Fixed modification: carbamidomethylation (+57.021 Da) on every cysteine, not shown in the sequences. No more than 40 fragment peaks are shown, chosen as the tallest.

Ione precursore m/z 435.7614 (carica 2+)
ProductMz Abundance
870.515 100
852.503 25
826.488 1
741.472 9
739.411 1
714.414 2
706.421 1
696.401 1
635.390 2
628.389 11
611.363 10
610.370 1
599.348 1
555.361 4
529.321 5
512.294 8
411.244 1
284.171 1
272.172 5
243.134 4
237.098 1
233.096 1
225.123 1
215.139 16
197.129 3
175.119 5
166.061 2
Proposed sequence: EIVTRPR, probability 99%
Elemental formula: C37H67N13O11
Mass error: -0.1 ppm
Bonds covered: 5 of 6
From protein: Pyruvate carboxylase 1 (pyc-1, O17732)
Species: Caenorhabditis elegans
Measured neutral mass: 869.508 Da
Order not fixed by the main ion series: T4-R5
Peak identities: y1 175.119 | y2 272.172 | y4 529.321 | y5 628.389 | y6 741.472 | b2 243.134 | b5 599.348 | b6 696.401 | y3-NH3 411.244 | y4-NH3 512.294 | y5-NH3 611.363 | b2-H2O 225.123 | a2 215.139 | precursor 870.515

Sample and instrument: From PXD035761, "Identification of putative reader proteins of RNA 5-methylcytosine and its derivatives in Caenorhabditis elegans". The sample analysed here came from Caenorhabditis elegans. Experimental condition: material: whole worm lysate, RNA bait pulldown; time: gravid adult; medium: NGM plates with E. coli HB101. The digest was prepared with trypsin. Run on Q Exactive. These are deconvoluted peaks, so an ion of higher charge, the precursor included, can appear at its 1+ m/z.